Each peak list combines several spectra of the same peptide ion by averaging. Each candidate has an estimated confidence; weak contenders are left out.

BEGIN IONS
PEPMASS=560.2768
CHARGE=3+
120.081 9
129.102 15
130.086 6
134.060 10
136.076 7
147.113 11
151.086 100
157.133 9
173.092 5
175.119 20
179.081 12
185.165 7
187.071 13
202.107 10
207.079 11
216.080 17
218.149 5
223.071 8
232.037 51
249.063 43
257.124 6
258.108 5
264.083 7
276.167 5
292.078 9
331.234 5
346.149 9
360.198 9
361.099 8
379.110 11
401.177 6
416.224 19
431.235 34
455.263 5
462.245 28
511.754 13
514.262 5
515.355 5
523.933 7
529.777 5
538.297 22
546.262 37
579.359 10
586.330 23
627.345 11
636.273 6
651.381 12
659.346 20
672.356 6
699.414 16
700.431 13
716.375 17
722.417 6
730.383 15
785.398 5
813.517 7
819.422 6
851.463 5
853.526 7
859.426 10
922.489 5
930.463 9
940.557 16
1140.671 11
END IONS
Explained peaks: 175.119 = y1+; 257.124 = internal AGQ; 360.198 = y3+; 431.235 = y4+; 538.297 = b6-H3PO4+; 546.262 = y5+; 636.273 = b6+; 651.381 = b7-H3PO4+; 659.346 = y6+; 722.417 = b8-H3PO4+; 730.383 = y7+; 851.463 = b9-H3PO4+; 859.426 = y8+; 922.489 = b10-H3PO4+; 930.463 = y9+
Shortlist:
  T[+79.9663]KPASAIAEAIDAGQR [uncertain]
  TKPAS[+79.9663]AIAEAIDAGQR [uncertain]
Protein match: Pyridoxal phosphate homeostasis protein (yggS, P67080) | Residues: 37-52 | Protein's organism: Escherichia coli

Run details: The sample is from Escherichia coli. Fragmentation was carried out by HCD.